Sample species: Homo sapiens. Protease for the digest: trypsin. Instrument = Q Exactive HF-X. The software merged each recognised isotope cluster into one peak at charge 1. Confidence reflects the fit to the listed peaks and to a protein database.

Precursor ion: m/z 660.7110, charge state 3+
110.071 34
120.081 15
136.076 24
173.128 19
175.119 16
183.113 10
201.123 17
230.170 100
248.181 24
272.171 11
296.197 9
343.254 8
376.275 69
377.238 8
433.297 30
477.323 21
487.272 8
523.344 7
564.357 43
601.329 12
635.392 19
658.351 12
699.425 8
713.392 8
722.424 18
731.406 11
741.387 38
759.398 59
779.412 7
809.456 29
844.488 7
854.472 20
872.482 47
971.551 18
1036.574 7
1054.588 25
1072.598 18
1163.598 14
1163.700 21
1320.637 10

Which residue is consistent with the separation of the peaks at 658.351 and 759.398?
The peaks are 101.047 apart, matching threonine (T) with residue mass 101.048.

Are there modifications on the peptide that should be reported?
Yes, the peptide carries a TMT 6/10/11-plex tag on the N-terminus and a TMT 6/10/11-plex tag on K15.

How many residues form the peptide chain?
Peptide length = 15 residues.

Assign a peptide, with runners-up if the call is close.
(tmt)-WGQGTLVTVSSASTK(tmt)
How sure: firm

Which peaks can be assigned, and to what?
{"230.170": "intact tag", "376.275": "y1", "759.398": "b5", "872.482": "b6", "564.357": "y3", "741.387": "b5-H2O", "809.456": "y6", "1054.588": "b8-H2O", "477.323": "y2", "854.472": "b6-H2O", "173.128": "internal-VT-CO", "635.392": "y4", "1072.598": "b8", "971.551": "b7", "722.424": "y5", "201.123": "internal-VT", "601.329": "b3", "658.351": "b4", "731.406": "a5", "183.113": "internal-VT-H2O", "844.488": "a6"}

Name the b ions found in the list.
b3, b4, b5, b6, b7 and b8.

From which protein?
Immunoglobulin gamma-1 heavy chain (P0DOX5), residues 109 to 123.

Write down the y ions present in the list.
y1, y2, y3, y4, y5 and y6.